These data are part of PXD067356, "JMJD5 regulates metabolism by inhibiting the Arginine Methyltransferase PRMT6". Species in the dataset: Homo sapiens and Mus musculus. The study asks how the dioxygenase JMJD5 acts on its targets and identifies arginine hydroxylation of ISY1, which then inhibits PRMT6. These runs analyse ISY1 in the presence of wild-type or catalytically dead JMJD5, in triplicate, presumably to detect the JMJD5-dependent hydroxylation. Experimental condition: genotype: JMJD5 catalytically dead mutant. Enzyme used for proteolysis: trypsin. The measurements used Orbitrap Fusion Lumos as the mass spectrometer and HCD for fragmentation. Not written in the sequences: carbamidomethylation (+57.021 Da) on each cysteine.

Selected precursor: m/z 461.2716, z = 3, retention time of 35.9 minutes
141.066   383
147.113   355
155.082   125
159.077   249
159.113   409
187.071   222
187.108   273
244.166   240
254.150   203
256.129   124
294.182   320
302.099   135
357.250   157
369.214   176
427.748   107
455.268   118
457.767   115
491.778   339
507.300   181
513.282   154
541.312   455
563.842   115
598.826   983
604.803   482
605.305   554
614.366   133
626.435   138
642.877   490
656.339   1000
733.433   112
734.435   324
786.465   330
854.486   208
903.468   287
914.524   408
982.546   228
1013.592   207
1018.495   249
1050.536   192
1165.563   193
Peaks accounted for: {"147.113": "y1", "155.082": "b2", "244.166": "y2", "256.129": "b3", "357.250": "y3", "369.214": "b4", "455.268": "precursor-H2O+++", "457.767": "y7++", "507.300": "y8++", "513.282": "b9++", "563.842": "y9++", "614.366": "y10++", "626.435": "y5", "642.877": "y11++", "786.465": "y6", "914.524": "y7", "1013.592": "y8"}
ID: PGTLVQCLRLPK
Estimated confidence: almost certain, 99%
Alternative assignments: none found
PTMs: only the fixed ones
Calculated monoisotopic mass: 1380.7911 Da
Precursor mass error: +1.3 ppm
Bonds covered: 10 of 11
Source protein: Dual E2 ubiquitin-conjugating enzyme/E3 ubiquitin-protein ligase BIRC6 (BIRC6, Q9NR09)
Measured neutral mass: 1380.793 Da